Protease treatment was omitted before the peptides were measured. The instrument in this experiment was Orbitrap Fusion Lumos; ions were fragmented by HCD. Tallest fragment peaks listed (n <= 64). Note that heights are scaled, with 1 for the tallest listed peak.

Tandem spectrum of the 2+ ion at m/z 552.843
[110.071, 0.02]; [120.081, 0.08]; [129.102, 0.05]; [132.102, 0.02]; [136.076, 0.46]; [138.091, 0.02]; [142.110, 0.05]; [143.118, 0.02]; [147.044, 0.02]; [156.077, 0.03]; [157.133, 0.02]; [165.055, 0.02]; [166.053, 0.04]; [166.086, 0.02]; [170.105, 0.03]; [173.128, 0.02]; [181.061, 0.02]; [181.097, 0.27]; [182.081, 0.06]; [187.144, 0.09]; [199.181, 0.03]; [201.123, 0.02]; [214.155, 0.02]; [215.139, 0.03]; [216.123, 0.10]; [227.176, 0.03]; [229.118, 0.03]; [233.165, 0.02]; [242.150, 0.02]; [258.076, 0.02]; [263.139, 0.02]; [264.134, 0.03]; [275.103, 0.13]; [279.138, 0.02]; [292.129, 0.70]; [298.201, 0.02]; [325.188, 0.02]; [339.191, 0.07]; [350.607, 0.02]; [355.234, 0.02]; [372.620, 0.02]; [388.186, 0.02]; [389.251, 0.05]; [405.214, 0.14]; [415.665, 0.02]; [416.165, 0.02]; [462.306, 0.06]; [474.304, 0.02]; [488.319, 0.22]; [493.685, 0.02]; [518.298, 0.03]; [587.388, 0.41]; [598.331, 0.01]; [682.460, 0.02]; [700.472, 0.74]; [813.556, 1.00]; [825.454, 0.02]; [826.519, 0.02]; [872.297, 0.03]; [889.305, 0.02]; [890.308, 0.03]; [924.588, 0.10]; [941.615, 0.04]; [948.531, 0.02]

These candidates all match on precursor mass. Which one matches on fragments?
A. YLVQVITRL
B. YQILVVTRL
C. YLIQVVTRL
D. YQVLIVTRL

The answer is B. Matching the b and y ions to the spectrum gives 3 for A, 10 for B, 6 for C and 6 for D.

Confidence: 0.99
Fragment ions: y1 132.102 | immonium Y 136.076 | VT-CO internal 173.128 | IL-CO internal 199.181 | VT internal 201.123 | QI-CO internal 214.155 | IL internal 227.176 | QI internal 242.150 | a2 264.134 | b2-NH3 275.103 | b2 292.129 | QIL internal 355.234 | b3-NH3 388.186 | y3 389.251 | b3 405.214 | y8-H2O 2+ 462.306 | y4 488.319 | b4 518.298 | y5 587.388 | y6-H2O 682.460 | y6 700.472 | y7 813.556 | y8-NH3 924.588 | y8 941.615